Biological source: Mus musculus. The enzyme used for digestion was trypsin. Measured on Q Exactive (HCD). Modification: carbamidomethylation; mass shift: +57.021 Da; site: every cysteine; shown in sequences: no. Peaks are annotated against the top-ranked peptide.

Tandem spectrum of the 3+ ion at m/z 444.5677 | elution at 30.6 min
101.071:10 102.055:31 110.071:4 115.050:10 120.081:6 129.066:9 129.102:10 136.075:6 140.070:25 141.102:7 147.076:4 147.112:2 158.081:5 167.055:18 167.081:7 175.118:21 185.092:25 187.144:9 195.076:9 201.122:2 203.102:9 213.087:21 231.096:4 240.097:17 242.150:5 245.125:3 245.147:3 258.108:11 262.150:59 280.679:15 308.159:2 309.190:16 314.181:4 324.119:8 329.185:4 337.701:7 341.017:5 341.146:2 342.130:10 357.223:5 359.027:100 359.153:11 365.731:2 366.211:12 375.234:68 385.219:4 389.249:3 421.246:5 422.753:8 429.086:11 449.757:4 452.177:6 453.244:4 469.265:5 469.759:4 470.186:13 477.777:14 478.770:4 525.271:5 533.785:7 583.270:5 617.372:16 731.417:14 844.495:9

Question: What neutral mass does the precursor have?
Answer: With 1.00728 as the proton mass, (m/z − 1.00728) × 3 = 1330.681 Da.

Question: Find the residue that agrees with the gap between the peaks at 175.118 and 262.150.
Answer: The interval measures 87.032 and matches serine (S), residue mass 87.032.

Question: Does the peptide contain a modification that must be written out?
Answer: Yes, modified as follows: a diglycine remnant of ubiquitin on K7.

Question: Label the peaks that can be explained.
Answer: 101.071 (imm Q) | 102.055 (a1) | 175.118 (y1) | 201.122 (int(LS)) | 203.102 (a2) | 213.087 (b2-H2O) | 231.096 (b2) | 240.097 (int(EQ-H2O)) | 242.150 (int(QL)) | 245.125 (y2-NH3) | 258.108 (int(EQ)) | 262.150 (y2) | 309.190 (y4^2) | 341.146 (int(TEQ-H2O)) | 342.130 (b3-H2O) | 357.223 (y3-H2O) | 359.153 (int(TEQ)) | 366.211 (y5^2) | 375.234 (y3) | 422.753 (y6^2) | 470.186 (b4-H2O) | 477.777 (y7-H2O^2) | 583.270 (b5-H2O) | 617.372 (y4) | 731.417 (y5) | 844.495 (y6)

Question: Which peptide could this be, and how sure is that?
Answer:
1. ETEQLNK[+114.0429]LSR (0.99)

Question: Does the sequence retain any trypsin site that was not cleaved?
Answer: There are none.

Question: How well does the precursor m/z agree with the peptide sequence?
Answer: m/z calculated: 444.5686. Resulting error: -2.1 ppm.

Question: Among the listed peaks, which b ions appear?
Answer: b2.